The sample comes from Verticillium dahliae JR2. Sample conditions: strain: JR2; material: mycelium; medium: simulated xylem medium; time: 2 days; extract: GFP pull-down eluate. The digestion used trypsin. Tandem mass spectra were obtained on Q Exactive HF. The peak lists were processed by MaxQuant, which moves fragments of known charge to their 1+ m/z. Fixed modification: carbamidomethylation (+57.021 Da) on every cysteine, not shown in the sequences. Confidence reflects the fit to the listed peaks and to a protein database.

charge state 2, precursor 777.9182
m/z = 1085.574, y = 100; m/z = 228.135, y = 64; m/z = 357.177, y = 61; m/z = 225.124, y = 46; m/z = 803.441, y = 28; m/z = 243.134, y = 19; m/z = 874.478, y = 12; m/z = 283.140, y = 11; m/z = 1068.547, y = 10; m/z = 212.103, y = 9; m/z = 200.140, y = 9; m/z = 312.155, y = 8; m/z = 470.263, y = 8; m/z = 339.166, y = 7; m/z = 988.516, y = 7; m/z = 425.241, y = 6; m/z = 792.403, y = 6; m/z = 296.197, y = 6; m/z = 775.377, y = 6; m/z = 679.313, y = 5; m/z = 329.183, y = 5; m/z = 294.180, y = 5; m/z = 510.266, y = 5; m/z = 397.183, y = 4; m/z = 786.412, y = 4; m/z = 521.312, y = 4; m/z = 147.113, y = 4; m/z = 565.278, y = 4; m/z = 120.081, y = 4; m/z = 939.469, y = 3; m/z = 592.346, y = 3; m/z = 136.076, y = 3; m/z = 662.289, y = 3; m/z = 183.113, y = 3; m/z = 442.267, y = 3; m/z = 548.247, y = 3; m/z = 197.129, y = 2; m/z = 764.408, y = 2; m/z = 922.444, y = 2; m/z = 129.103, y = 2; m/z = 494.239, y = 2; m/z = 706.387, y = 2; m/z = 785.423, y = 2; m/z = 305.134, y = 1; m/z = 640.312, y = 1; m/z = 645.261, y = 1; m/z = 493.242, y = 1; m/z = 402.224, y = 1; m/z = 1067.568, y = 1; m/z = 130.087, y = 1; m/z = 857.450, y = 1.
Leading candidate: (ac)-SLNIPNAPNANLFK
Confidence: high
PTMs: acetylation on the N-terminus
Mass error: +1.1 ppm
Matched intensity: 86%
Bonds covered: 11 of 13
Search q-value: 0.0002
Precursor neutral mass: 1553.822 Da
Order taken from the database: S1-L2, N11-L12
Annotation:
mz,ion
1085.574,y10
228.135,internal LN
357.177,b3
225.124,b2-H2O
803.441,y7
243.134,b2
874.478,y8
283.140,internal PNA
1068.547,y10-NH3
212.103,internal PN
200.140,internal LN-CO
470.263,b4
339.166,b3-H2O
988.516,y9
329.183,a3
294.180,y2
510.266,internal PNANL
397.183,internal NAPN
786.412,y7-NH3
521.312,y4
147.113,y1
120.081,F immonium
592.346,y5
442.267,a4
129.103,y1-H2O
494.239,internal PNAPN
706.387,y6
402.224,y7++
130.087,y1-NH3
857.450,y8-NH3